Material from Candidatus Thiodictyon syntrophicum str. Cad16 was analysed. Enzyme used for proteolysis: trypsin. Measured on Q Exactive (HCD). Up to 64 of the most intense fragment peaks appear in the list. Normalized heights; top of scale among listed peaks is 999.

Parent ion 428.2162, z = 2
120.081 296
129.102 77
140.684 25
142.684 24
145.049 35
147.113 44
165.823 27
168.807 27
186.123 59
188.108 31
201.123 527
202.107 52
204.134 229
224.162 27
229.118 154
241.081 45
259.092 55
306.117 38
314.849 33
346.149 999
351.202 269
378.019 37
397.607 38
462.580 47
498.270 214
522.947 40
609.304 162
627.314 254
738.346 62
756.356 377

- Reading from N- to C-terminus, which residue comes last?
  Lysine [K].

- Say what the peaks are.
  147.113  y_1
204.134  y_2
351.202  y_3
498.270  y_4
627.314  y_5
756.356  y_6
229.118  b_2
129.102  y_1-H2O
186.123  y_2-H2O
609.304  y_5-H2O
738.346  y_6-H2O
201.123  a_2
241.081  internal EE-H2O
259.092  internal EE
120.081  F immonium

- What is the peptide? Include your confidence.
  * VEEFFGK (confidence 0.99)

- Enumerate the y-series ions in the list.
  y1, y2, y3, y4, y5 and y6.